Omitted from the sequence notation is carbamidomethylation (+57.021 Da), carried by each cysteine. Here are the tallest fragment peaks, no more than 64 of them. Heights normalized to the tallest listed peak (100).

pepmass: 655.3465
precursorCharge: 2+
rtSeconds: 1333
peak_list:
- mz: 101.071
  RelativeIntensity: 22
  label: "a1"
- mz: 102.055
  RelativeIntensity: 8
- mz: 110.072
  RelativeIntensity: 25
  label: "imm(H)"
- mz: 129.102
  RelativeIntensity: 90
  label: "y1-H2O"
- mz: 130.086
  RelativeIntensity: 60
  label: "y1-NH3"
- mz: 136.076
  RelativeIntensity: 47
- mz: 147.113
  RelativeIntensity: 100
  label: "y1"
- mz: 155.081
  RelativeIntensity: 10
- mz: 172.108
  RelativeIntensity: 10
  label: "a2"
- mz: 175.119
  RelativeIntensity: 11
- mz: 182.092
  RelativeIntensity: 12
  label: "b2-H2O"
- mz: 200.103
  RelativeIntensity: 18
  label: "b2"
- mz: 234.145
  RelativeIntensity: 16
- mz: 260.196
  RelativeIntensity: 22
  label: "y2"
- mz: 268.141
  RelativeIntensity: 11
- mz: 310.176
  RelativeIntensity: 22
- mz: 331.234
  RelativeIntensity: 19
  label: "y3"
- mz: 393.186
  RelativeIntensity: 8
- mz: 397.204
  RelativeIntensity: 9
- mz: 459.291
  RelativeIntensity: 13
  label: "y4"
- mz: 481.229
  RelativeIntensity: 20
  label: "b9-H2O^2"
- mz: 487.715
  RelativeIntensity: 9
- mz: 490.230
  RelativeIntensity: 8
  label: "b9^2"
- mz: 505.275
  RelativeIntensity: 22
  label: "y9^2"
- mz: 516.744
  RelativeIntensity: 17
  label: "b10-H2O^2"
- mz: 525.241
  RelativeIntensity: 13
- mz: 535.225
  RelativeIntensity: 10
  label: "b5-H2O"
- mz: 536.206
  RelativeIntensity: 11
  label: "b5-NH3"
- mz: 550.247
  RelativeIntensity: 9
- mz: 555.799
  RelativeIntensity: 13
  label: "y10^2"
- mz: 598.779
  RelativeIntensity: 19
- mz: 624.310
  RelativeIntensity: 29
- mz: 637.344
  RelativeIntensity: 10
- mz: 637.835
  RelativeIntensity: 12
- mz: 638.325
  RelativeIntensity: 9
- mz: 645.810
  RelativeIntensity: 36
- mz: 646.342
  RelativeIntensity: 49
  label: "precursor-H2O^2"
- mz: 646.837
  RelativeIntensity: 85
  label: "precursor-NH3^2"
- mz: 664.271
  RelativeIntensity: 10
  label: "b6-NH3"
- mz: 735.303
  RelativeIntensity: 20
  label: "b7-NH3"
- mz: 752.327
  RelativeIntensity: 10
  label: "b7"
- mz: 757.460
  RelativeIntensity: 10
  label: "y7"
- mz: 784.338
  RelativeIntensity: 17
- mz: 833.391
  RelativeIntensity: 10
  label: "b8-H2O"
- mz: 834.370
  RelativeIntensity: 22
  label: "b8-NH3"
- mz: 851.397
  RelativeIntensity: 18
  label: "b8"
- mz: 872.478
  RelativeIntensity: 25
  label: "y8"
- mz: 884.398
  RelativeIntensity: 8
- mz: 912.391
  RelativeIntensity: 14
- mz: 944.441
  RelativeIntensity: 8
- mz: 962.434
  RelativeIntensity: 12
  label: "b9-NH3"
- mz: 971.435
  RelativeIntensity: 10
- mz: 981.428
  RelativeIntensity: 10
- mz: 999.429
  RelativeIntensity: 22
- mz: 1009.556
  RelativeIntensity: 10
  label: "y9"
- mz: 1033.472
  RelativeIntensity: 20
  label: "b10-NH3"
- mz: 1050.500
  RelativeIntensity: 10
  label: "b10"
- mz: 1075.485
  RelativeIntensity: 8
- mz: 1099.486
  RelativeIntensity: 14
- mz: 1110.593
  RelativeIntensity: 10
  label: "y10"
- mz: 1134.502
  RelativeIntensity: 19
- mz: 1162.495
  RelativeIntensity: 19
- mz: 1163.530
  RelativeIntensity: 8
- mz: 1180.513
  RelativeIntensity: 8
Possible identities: {"QATHDQAVQALK": 0.99}
Modifications: none
Explained intensity: 64%
Bonds covered: 9 of 11
From protein: Beta-2-syntrophin (SNTB2, Q13425)
Position in protein: 173-184
Taxon: Homo sapiens
Measured neutral mass: 1308.678 Da

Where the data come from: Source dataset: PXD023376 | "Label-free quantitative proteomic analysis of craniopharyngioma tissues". Sample: Homo sapiens. Sample details: material: tumor tissue; clinical group: adamantinomatous craniopharyngioma. enzyme=trypsin. Peptides were fragmented with HCD and the spectra were recorded on Q Exactive Plus.